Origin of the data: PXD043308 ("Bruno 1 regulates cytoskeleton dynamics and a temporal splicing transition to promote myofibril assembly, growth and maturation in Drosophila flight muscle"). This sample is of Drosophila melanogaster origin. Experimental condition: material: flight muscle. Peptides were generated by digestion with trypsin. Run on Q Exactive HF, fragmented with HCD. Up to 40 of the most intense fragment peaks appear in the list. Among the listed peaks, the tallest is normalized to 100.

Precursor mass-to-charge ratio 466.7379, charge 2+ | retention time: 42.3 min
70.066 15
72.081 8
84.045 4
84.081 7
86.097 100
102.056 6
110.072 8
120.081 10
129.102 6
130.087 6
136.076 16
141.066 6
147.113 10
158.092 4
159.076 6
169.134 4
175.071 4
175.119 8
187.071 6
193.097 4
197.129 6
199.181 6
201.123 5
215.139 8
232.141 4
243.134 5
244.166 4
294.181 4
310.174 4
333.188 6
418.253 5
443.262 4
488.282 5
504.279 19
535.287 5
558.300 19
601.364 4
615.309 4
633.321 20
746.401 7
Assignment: DSELELAR, probable
PTMs: none | Precursor error: +0.2 ppm | Explained intensity: 35% | Bonds covered: 3 of 7 | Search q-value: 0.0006 | Protein match: Protein peanut (pnut, P40797) | Position in protein: 465-472
Fragment matches: y1 +R at 175.119, y4 +ELA at 488.282, y5 +L at 601.364, y1-NH3 at 158.092, a2 at 175.071, E-H2O immonium at 84.045, L/I immonium at 86.097, E immonium at 102.056